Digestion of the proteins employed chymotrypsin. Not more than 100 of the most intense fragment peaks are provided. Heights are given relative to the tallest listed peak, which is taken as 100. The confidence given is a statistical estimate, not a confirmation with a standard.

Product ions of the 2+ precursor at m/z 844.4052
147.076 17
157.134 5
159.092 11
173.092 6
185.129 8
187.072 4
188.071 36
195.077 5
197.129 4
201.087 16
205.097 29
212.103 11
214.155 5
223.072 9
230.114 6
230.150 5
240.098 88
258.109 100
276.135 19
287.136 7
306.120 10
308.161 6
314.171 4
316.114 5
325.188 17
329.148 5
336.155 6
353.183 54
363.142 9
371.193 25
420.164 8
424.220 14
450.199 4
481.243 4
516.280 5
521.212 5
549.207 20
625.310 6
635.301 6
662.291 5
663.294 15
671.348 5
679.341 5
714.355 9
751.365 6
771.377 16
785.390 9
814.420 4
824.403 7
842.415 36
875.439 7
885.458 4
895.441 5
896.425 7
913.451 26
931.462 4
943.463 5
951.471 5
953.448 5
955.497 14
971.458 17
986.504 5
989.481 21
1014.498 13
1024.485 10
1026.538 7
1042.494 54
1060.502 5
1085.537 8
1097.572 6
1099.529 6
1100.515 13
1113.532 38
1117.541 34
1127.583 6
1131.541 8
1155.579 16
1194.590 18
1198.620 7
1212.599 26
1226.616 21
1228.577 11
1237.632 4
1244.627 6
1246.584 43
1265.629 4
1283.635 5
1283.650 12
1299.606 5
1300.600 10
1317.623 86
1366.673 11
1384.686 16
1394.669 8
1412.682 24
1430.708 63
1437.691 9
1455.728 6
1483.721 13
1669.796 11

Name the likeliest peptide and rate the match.
EQLAEQNRKDAEAW, high, 99%

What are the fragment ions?
- internal LA-CO, 157.134
- immonium W, 159.092
- internal AE-CO, 173.092
- internal LA, 185.129
- internal DA, 187.072
- internal AE, 201.087
- y1, 205.097
- a2, 230.114
- b2-H2O, 240.098
- b2, 258.109
- y2, 276.135
- internal LAE, 314.171
- internal DAE, 316.114
- internal AEQ, 329.148
- b3-H2O, 353.183
- b3, 371.193
- b4-H2O, 424.220
- y13-NH3(2+), 771.377
- y7, 875.439
- b8-H2O, 951.471
- y8, 989.481
- b9, 1097.572
- y9-H2O, 1099.529
- y9-NH3, 1100.515
- y9, 1117.541
- b10-H2O, 1194.590
- b10, 1212.599
- y10-H2O, 1228.577
- y10, 1246.584
- b11-H2O, 1265.629
- b11, 1283.635
- y11-H2O, 1299.606
- y11-NH3, 1300.600
- y11, 1317.623
- a12, 1384.686
- b12-H2O, 1394.669
- b12, 1412.682
- y12, 1430.708
- a13, 1455.728
- b13, 1483.721

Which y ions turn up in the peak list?
y1, y2, y7, y8, y9, y10, y11 and y12.